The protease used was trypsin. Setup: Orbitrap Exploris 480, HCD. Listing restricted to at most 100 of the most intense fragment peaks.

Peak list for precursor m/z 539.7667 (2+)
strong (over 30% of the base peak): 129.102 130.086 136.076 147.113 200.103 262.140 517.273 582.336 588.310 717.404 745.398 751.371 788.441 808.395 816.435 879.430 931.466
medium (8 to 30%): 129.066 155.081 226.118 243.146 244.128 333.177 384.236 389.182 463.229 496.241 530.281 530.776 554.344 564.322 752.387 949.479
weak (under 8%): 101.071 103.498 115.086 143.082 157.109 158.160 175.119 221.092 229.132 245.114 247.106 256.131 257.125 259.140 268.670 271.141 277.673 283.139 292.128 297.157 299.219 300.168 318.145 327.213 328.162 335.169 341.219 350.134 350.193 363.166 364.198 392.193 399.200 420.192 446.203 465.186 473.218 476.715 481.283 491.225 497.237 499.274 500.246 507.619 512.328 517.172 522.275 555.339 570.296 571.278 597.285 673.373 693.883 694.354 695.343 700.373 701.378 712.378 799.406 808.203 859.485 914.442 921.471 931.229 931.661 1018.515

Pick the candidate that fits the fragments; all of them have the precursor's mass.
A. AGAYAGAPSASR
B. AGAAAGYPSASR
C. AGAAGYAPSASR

C, sequence AGAAGYAPSASR. b and y ion matches: 8 for A, 8 for B and 11 for C.

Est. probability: 99%
Explained peaks: 175.119 (y1 +R) | 517.273 (y5) | 588.310 (y6 +A) | 751.371 (y7 +Y) | 808.395 (y8 +G) | 879.430 (y9 +A) | 129.066 (b2 +AG) | 200.103 (b3 +A) | 271.141 (b4 +A) | 328.162 (b5 +G) | 491.225 (b6 +Y) | 157.109 (y1-H2O) | 500.246 (y5-NH3) | 570.296 (y6-H2O) | 571.278 (y6-NH3) | 473.218 (b6-H2O) | 101.071 (a2) | 243.146 (a4) | 300.168 (a5) | 463.229 (a6) | 256.131 (int. APS) | 257.125 (int. GAAG) | 292.128 (int. AGY) | 363.166 (int. AAGY) | 389.182 (int. GYAP) | 136.076 (immonium Y)